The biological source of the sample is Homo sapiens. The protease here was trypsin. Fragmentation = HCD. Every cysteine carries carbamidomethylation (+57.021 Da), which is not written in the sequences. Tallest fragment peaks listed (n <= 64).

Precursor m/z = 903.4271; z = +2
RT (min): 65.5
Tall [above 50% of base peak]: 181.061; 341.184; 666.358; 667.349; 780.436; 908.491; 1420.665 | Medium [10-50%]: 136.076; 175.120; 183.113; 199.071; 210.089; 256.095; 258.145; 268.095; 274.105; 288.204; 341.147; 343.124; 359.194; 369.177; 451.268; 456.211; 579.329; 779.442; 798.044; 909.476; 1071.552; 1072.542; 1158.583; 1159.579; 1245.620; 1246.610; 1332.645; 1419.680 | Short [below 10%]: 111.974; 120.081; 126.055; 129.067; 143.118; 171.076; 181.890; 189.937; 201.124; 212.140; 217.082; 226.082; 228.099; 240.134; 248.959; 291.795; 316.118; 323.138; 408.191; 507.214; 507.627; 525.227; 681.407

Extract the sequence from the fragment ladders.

The precursor is at m/z 903.4271, its charge is 2+, and its neutral mass is 1804.840 Da.

The y series goes from the C-terminus, and its starting value is water plus a proton (19.018):
y1 175.120: +156.102 = R
y2 288.204: +113.084 = L/I
y3 451.268: +163.064 = Y
y4 579.329: +128.061 = Q
y5 666.358: +87.029 = S
y6 779.442: +113.084 = L/I
y7 908.491: +129.049 = E
y8 1071.552: +163.061 = Y
y9 1158.583: +87.031 = S
y10 1245.620: +87.037 = S
y11 1332.645: +87.025 = S
y12 1419.680: +87.035 = S
Delta mass, final y ion to intact peptide (MH+): 386.17 = a gap (residues unknown)

b ladder, starting at 1.007 for a proton, read from the N-terminus:
b2 217.082: +216.075 = a gap (could be D + T, or E + S, in either order)
b3 274.105: +57.023 = G

Between the cleavages of b 274.105 and y 1419.680, by the precursor mass: 113.07 = L/I

Partial sequence: [216.075 Da]GLSSSSYELSQYLR. L = Leu or Ile.

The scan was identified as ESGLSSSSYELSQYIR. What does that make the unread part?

216.075 = ES (calculated 216.075)
Total: 1804.848 Da calculated, 1804.840 Da from the precursor.

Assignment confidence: 90%
Interpreted peaks:
  136.076 Y immonium
  175.120 y1
  183.113 internal-LS-H2O
  199.071 b2-H2O
  201.124 internal-LS
  217.082 b2
  240.134 internal-SGL-H2O
  256.095 b3-H2O
  258.145 internal-SGL
  274.105 b3
  288.204 y2
  369.177 b4-H2O
  451.268 y3
  456.211 b5-H2O
  579.329 y4
  666.358 y5
  779.442 y6
  908.491 y7
  1071.552 y8
  1158.583 y9
  1245.620 y10
  1332.645 y11
  1419.680 y12